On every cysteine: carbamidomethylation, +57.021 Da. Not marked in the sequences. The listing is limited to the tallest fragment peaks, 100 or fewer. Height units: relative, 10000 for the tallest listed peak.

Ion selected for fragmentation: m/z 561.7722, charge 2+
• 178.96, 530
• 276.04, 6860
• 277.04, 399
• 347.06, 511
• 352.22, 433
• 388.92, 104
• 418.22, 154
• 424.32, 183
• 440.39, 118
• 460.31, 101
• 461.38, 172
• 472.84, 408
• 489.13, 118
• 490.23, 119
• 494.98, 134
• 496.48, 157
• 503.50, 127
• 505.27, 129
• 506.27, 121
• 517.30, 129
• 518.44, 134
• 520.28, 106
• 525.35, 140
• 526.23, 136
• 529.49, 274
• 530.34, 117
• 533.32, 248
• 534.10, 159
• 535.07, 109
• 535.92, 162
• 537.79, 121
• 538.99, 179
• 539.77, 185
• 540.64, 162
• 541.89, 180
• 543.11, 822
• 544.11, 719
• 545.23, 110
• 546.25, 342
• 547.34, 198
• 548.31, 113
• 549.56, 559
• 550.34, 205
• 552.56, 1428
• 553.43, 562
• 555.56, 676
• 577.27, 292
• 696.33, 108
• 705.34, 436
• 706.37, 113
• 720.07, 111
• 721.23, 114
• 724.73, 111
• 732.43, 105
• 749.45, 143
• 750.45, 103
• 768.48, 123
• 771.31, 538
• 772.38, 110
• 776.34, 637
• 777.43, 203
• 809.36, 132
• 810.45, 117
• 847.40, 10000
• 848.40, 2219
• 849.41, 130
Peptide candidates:
  THLPGAQAAPC - 0.99
Formula: C47H75N15O15S
Monoisotopic mass: 1121.5288 Da
Mass error: +1.0 ppm
Explained intensity: 70%
Peaks accounted for: 847.40 = b9, 276.04 = y2, 848.40 = b9 13C, 552.56 = parent-H2O++, 776.34 = b8, 771.31 = y8, 178.96 = y1, 347.06 = y3, 705.34 = b7, 352.22 = b3, 546.25 = y5, 577.27 = b6, 777.43 = b8 13C, 706.37 = b7 13C, 772.38 = y8 13C

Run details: Sample conditions: run type: standard; material: synthetic tryptic peptide pool. Peptides were fragmented with CID and the spectra were recorded on Orbitrap Fusion ETD. Expect fragment mass errors of up to 0.5 m/z. Source: synthetic peptides.